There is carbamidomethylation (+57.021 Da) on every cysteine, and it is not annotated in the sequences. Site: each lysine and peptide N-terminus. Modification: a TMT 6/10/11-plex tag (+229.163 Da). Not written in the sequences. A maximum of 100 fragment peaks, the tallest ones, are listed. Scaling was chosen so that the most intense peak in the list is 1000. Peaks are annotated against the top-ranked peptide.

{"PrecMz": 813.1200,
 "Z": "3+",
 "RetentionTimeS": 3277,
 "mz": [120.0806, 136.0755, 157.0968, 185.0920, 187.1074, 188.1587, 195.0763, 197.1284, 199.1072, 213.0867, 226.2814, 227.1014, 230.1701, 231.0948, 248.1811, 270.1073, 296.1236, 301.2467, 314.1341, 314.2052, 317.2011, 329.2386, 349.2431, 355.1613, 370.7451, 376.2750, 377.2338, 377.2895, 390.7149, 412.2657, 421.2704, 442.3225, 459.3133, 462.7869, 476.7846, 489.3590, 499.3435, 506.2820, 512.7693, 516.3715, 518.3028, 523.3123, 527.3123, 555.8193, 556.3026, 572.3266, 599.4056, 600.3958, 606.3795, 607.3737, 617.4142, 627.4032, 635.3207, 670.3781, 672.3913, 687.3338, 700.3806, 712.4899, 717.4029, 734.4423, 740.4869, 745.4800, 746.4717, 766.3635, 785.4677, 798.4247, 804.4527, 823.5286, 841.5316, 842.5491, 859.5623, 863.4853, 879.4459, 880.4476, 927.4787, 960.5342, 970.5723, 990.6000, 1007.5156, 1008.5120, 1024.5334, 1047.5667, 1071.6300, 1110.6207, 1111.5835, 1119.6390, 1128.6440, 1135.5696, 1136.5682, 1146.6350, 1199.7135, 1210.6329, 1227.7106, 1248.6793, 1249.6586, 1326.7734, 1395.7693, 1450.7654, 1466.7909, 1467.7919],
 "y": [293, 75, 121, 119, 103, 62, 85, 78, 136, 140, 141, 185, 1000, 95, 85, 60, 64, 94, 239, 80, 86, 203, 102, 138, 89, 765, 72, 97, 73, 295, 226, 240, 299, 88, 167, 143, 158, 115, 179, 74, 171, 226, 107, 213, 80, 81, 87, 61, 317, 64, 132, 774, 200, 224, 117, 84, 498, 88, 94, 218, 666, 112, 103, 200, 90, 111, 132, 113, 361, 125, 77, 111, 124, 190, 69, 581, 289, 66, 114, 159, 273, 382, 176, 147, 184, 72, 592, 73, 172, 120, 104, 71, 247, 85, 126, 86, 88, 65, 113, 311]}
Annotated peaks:
230.17 → whole tag
627.40 → b4
376.28 → y1
740.49 → b5
1128.64 → b9
960.53 → y6-CH4SO
1047.57 → y7-CH4SO
841.53 → b6
606.38 → y3-CH4SO
459.31 → y2-CH4SO
120.08 → imm F
970.57 → b7
1024.53 → y6
1227.71 → b10
442.32 → b2
314.13 → int(SPE)
523.31 → y2
670.38 → y3
734.44 → y4-CH4SO
329.24 → b1
512.77 → y6²⁺
1071.63 → b8
499.34 → b3
355.16 → int(PEQ)
1146.64 → y8-CH4SO
506.28 → y2-NH3
1007.52 → y6-NH3
823.53 → b6-H2O
863.49 → y5-CH4SO
1199.71 → a10
301.25 → a1
712.49 → a5
599.41 → a4
1326.77 → b11
1210.63 → y8
927.48 → y5
296.12 → int(SPE-H2O)
Peptide call: VLGQLTETGVVSPEQFM[Oxidation]K, secure, 99%
Calculated mass: 2436.3340 Da; Explained intensity: 56%; Bond coverage: 16 of 17; Source protein: Glucosamine 6-phosphate N-acetyltransferase (GNPNAT1, Q96EK6); Residues: 56-73; Species: Homo sapiens; Order not fixed by the main ion series: E14-Q15

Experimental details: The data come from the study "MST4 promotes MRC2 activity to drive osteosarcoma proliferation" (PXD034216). The sample under study is from Homo sapiens. Recorded for this sample: strain: SaOS-2; material: osteosarcoma cells; tmt mix: MST4 overexpression and empty vector control, three replicates each. The digestion used trypsin. Acquisition: HCD on Orbitrap Fusion.